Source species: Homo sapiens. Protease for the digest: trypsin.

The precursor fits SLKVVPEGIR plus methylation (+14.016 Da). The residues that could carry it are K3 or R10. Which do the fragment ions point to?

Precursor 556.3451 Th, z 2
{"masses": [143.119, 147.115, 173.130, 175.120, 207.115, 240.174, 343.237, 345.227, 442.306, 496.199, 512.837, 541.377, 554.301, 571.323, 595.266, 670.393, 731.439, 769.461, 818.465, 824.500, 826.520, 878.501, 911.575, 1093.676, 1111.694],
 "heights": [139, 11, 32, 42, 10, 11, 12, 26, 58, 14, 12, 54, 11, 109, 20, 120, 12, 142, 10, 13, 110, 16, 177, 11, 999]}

Ion evidence (y5 at 571.323, y6 at 670.393 and y7 at 769.461) fits K3, not R10. It sits on K3: SLK(me)VVPEGIR.

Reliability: fairly high, 90%
Annotation: 173.130 [a2] | 175.120 [y1] | 343.237 [b3] | 345.227 [y3] | 442.306 [b4] | 512.837 [y9^2] | 541.377 [b5] | 554.301 [y5-NH3] | 571.323 [y5] | 670.393 [y6] | 769.461 [y7] | 824.500 [b8] | 911.575 [y8] | 1111.694 [precursor]